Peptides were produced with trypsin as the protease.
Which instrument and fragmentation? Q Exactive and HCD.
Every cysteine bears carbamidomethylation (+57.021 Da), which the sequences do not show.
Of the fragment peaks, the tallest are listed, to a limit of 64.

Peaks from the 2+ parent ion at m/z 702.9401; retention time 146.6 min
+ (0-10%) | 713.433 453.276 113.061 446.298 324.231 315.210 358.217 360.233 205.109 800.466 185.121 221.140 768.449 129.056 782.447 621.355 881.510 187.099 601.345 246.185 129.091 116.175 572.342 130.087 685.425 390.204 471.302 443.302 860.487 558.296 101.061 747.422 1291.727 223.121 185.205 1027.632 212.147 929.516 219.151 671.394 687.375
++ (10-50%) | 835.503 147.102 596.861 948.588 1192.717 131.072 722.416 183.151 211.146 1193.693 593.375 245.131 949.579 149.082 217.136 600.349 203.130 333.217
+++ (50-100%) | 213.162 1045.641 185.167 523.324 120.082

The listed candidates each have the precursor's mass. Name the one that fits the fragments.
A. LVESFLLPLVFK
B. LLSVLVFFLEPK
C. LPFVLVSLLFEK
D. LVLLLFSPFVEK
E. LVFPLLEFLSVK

Option: E; peptide: LVFPLLEFLSVK. Matched fragment ions of the b and y series: 3 for A, 0 for B, 4 for C, 3 for D and 13 for E.

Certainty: very high
Fragment ions:
immonium F 120.082
y1-NH3 130.087
int(PL-CO) 183.151
a2 185.167
int(PL) 211.146
b2 213.162
int(FP-CO) 217.136
int(FP) 245.131
y2 246.185
y3-H2O 315.210
int(PLL) 324.231
y3 333.217
int(FPL) 358.217
b3 360.233
int(LEF) 390.204
y4 446.298
int(PLLE) 453.276
int(FPLL) 471.302
y9^2+ 523.324
y5 593.375
y10^2+ 596.861
int(PLLEF) 600.349
int(PLLEFL) 713.433
y6 722.416
y7 835.503
y8 948.588
y9-H2O 1027.632
y9 1045.641
y10 1192.717